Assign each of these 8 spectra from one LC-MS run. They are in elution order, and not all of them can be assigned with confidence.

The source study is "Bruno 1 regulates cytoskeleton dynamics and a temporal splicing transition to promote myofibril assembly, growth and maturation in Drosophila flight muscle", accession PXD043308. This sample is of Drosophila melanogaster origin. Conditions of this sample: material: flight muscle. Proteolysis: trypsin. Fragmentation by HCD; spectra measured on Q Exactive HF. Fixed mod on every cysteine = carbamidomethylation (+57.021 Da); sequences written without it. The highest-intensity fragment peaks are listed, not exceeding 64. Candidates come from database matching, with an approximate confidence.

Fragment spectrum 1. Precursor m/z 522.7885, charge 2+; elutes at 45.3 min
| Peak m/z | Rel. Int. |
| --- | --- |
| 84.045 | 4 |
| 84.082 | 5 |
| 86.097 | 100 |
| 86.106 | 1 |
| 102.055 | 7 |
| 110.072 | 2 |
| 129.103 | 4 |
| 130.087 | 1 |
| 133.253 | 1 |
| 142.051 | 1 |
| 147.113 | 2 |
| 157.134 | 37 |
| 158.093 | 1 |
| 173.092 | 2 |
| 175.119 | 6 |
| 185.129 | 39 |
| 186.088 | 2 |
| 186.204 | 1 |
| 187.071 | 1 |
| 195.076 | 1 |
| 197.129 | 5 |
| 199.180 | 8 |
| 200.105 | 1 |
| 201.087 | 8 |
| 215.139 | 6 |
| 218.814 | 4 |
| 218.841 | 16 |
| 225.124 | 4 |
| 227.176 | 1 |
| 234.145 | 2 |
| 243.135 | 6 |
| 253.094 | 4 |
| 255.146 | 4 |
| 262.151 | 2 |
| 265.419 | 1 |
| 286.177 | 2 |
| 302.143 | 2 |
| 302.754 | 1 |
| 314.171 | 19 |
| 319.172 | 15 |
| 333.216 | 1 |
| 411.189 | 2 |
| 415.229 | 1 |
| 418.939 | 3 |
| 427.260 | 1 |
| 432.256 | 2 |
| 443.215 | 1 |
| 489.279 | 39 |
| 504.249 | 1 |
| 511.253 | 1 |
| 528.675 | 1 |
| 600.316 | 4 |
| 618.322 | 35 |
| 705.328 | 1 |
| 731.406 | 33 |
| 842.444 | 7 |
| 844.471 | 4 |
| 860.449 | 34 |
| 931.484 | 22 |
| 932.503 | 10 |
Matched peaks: y1 +R 175.12, y2 +S 262.15, y3 +G 319.17, y4 +L 432.26, y5 +G 489.28, y6 +E 618.32, y7 +L 731.41, y8 +E 860.45, y9 +A 931.48, b2 +IA 185.13, b3 +E 314.17, b4 +L 427.26, y1-NH3 158.09, y3-NH3 302.14, y4-NH3 415.23, y6-H2O 600.32, y8-H2O 842.44, a2 157.13, a3 286.18, int AE-CO 173.09, int EG 187.07, int AE 201.09, int EL-CO 215.14, int EL-H2O 225.12, int EL 243.14, int AELE 443.22, immonium E-H2O 84.05, immonium L/I 86.10, immonium E 102.06
Leading candidate: IAELEGLGSR (confidence 99%)
Elemental formula: C44H77N13O16
Precursor error: +1.3 ppm
Cleavages seen: 9 of 9

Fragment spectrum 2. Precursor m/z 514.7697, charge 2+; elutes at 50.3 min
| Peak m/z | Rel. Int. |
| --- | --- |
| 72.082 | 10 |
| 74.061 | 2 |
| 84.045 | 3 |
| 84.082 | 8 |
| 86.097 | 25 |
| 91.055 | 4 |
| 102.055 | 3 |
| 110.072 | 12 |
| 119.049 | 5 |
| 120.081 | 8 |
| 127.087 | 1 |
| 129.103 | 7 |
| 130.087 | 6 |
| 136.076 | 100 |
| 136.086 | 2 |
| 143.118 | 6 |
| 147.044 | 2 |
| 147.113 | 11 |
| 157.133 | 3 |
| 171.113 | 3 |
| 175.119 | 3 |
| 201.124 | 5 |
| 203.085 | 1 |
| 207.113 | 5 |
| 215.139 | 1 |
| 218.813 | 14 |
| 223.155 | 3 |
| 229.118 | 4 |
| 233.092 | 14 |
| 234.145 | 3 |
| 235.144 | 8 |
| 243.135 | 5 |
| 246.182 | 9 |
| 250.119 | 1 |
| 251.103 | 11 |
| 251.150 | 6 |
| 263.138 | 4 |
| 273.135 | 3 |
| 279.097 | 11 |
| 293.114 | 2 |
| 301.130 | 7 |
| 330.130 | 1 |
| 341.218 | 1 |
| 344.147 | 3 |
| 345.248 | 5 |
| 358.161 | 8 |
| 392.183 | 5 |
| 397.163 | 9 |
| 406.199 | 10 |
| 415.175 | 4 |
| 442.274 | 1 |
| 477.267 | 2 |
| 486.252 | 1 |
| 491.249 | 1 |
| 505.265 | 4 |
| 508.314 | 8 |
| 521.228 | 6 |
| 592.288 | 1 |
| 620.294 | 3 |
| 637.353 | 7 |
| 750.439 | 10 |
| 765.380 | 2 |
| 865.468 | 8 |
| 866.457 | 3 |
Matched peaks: y1 +K 147.11, y2 +V 246.18, y3 +V 345.25, y4 +Y 508.31, y5 +E 637.35, y6 +L 750.44, y7 +D 865.47, b2 +YD 279.10, b3 +L 392.18, b4 +E 521.23, y1-H2O 129.10, y1-NH3 130.09, a2 251.10, int DL-CO 201.12, int LE-CO 215.14, int DL 229.12, int YV-CO 235.14, int LE 243.14, int YV 263.14, int EY 293.11, int DLE 358.16, int LEY 406.20, int EYVV 491.25, int LEYV 505.27, immonium V 72.08, immonium E-H2O 84.05, immonium K-NH3 84.08, immonium L/I 86.10, immonium E 102.06, immonium Y 136.08
Leading candidate: YDLEYVVK (confidence 99%)
Elemental formula: C49H73N9O15
Precursor error: +2.2 ppm
Cleavages seen: 7 of 7

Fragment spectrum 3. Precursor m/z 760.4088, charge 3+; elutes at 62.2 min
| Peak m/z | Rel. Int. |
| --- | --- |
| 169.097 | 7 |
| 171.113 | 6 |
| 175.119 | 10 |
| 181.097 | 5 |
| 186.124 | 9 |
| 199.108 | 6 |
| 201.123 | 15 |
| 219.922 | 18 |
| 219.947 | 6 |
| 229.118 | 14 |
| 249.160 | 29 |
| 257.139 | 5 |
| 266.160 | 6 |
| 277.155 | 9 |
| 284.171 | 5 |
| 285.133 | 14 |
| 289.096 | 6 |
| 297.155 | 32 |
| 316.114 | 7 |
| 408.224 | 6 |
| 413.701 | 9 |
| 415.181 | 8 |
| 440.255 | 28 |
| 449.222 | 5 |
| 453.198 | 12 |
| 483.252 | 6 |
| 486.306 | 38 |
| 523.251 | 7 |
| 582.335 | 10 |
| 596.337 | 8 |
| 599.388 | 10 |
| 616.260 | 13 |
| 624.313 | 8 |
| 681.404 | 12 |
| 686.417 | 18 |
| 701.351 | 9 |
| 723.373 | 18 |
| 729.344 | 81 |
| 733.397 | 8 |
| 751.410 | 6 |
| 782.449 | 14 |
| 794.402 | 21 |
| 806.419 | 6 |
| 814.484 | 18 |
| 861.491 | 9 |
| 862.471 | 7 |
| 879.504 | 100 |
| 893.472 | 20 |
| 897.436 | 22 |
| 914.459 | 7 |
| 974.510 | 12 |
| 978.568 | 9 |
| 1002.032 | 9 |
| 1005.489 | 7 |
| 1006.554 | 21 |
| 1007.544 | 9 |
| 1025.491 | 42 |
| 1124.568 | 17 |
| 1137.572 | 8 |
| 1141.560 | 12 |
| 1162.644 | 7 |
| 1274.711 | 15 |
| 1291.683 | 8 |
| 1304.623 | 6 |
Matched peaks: y2 +HK 284.17, y5 +ANL 582.34, y6 +V 681.40, y7 +T 782.45, y8 +P 879.50, y8++ 440.26, y9 +V 978.57, y12 +PAQ 1274.71, y18++ 1002.03, b2 +YI 277.16, b6 729.34, b8 +YL 1005.49, y2-H2O 266.16, y8-H2O 861.49, y8-NH3 862.47, a2 249.16, a6 701.35, int PAQ 297.16, int PPEE 453.20, int PTVAN 483.25, int PTVANL 596.34, int PPEEY 616.26
Leading candidate: YIPPEEYLPAQVPTVANLHK (confidence 90%)
Elemental formula: C107H163N25O30
Precursor error: +2.1 ppm
Cleavages seen: 9 of 19
Likely co-fragmented peptide: HFPLEVTTTDYCQSLPTIR/3 at m/z 760.04, with y1 175.12, b2 285.13, y4 486.31, y5 599.39, b5 624.31, y6 686.42, y8 974.51, y9 1137.57

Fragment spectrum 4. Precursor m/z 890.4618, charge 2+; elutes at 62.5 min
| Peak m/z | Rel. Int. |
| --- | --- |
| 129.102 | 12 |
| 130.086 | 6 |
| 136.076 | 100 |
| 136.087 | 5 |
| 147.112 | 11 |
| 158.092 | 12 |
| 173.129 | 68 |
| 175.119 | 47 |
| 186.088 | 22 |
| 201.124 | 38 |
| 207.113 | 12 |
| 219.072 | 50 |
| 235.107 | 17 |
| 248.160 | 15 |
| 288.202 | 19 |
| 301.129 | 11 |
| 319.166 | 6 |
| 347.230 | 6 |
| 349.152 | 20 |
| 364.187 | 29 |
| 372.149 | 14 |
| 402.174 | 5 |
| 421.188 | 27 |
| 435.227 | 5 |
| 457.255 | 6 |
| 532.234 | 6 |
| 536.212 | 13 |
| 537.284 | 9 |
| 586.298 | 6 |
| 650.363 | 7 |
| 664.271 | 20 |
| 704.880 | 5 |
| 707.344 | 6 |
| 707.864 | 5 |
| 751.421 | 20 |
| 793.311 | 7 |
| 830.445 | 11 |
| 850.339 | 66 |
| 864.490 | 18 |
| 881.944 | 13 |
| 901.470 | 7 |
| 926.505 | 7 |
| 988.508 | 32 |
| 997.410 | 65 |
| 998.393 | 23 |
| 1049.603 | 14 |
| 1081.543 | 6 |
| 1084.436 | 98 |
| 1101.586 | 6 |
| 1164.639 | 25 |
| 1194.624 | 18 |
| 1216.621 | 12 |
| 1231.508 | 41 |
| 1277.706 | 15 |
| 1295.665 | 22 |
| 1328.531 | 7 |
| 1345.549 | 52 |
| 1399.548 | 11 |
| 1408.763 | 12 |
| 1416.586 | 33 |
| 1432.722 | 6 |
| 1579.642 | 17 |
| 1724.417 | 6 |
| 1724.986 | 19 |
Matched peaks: y1 +K 147.11, y2 +T 248.16, y3 +V 347.23, y6 +NMD 707.34, y9 +NLF 1081.54, y10 +L 1194.62, y11 +T 1295.67, y12 +H 1432.72, b5 586.30, b8 +LNL 926.51, b9++ +F 537.28, y1-H2O 129.10, y1-NH3 130.09, y12-H2O++ 707.86, prec-NH3++ 881.94, immonium Y 136.08
Leading candidate: AIYHTLNLFNMDVTK (confidence 98%)
Elemental formula: C81H126N20O23S
Precursor error: +3.7 ppm
Cleavages seen: 9 of 14
Likely co-fragmented peptide: SIYANFSFGEQDMDR/2 at m/z 890.38, with y1 175.12, b2 201.12, b3 364.19, y3 421.19, y4 536.21, y5 664.27, y6 793.31, y7 850.34, y8 997.41, y9 1084.44, y10 1231.51, y11 1345.55, y12 1416.59, y13 1579.64

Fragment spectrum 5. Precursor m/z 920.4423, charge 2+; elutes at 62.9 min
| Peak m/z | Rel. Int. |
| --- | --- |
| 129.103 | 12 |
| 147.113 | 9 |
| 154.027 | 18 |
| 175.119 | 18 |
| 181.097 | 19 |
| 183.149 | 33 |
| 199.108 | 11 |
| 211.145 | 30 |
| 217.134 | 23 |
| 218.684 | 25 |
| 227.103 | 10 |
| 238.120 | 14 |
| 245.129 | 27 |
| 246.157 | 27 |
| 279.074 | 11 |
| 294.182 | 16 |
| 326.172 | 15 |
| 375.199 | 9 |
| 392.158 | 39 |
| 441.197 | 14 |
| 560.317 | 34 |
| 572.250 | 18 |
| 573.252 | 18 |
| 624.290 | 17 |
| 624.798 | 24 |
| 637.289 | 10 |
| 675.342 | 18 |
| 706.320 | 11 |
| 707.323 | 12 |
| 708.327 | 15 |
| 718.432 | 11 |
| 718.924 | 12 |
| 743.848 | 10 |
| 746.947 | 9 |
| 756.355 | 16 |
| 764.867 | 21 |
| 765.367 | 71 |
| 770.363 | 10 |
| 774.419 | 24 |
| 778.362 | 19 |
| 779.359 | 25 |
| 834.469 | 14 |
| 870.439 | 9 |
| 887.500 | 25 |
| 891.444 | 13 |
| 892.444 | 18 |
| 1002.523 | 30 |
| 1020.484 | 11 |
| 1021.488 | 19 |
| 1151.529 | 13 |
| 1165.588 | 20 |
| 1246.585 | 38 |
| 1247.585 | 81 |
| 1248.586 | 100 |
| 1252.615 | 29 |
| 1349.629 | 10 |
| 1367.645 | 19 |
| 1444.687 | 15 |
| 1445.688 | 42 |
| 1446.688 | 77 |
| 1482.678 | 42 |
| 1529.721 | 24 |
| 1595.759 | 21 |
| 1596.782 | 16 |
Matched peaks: y1 +R 175.12, y2 +A 246.16, y6 560.32, y7 +D 675.34, y8 +V 774.42, y9 +I 887.50, y10 +D 1002.52, y11 +Y 1165.59, y12 +S 1252.62, y13 +D 1367.65, y14 +D 1482.68, y15 +I 1595.76, b2 +FP 245.13, y13-H2O 1349.63, a2 217.13, int PID 326.17, int PIDD 441.20
Leading candidate: FPIDDSYDIVDSAGVAR (confidence 99%)
Elemental formula: C81H122N20O29
Precursor error: +0.8 ppm
Cleavages seen: 12 of 16

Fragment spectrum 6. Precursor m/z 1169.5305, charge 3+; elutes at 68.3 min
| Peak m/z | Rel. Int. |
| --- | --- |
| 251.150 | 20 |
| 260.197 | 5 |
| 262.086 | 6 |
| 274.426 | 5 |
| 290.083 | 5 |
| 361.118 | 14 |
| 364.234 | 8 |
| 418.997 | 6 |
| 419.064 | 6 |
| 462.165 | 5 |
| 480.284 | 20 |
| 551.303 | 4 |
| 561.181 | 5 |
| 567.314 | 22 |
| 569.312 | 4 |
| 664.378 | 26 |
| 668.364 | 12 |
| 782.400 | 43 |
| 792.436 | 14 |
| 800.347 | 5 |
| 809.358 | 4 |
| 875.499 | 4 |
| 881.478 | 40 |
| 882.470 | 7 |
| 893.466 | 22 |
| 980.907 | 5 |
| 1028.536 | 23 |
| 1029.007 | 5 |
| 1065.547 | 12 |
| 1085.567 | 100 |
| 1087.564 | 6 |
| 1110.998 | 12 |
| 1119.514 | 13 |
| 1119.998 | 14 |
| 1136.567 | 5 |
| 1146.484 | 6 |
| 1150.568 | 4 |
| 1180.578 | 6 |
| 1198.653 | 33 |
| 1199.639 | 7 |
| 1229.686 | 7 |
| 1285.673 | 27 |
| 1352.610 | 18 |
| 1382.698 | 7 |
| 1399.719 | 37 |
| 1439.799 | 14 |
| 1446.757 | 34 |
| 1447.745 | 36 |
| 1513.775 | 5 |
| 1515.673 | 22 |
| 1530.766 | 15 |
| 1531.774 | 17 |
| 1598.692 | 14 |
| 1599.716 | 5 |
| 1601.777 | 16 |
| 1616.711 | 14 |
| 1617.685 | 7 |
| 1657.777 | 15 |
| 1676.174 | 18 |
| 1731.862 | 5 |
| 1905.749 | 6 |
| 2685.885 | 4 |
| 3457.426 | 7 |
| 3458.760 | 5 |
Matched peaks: y2 +LK 260.20, y4 +GY 480.28, y5 +S 567.31, y6 +T 668.36, y7 +N 782.40, y8 +V 881.48, y9 +F 1028.54, y10 +G 1085.57, y11 +L 1198.65, y12 +S 1285.67, y13 +N 1399.72, y14 +M 1530.77, y15 +A 1601.78, b2 +LH 251.15, b3 +I 364.23, b6 +SNV 664.38, b7 +Q 792.44, b10 +TGD 1065.55, b11 +D 1180.58, b13 +GD 1352.61, b14 +Y 1515.67, b15 +T 1616.71, y13-NH3 1382.70, b15-H2O 1598.69, b15-NH3 1599.72, b15-NH3++ 800.35, b21-NH3++ 1146.48, int TC 262.09, int CE 290.08, int CEA 361.12, int TCEA 462.17, y14 M+1 1531.77
Leading candidate: LHISNVQTGDDGDYTCEAMNSLGFVNTSGYLK (confidence 99%)
Elemental formula: C149H228N40O54S2
Precursor error: -2.0 ppm
Cleavages seen: 22 of 31

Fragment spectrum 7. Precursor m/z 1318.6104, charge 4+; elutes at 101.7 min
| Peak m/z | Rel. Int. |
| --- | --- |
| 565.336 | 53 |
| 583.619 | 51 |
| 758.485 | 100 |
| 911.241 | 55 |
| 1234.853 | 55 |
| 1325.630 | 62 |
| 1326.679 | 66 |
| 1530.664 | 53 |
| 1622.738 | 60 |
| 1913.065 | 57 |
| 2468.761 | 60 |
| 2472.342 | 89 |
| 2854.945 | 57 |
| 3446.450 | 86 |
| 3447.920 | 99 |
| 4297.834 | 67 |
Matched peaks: -
Leading candidate: no peptide assigned

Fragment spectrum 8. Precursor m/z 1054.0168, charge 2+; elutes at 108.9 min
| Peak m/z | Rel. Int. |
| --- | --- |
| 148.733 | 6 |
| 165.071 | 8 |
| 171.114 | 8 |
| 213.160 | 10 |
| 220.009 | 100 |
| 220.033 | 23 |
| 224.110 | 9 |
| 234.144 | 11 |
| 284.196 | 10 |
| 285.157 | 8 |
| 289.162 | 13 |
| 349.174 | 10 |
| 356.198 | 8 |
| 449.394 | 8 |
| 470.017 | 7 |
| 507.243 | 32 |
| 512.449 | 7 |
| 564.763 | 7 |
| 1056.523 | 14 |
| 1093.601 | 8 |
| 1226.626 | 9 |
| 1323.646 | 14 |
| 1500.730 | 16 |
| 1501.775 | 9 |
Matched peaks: -
Leading candidate: no reliable match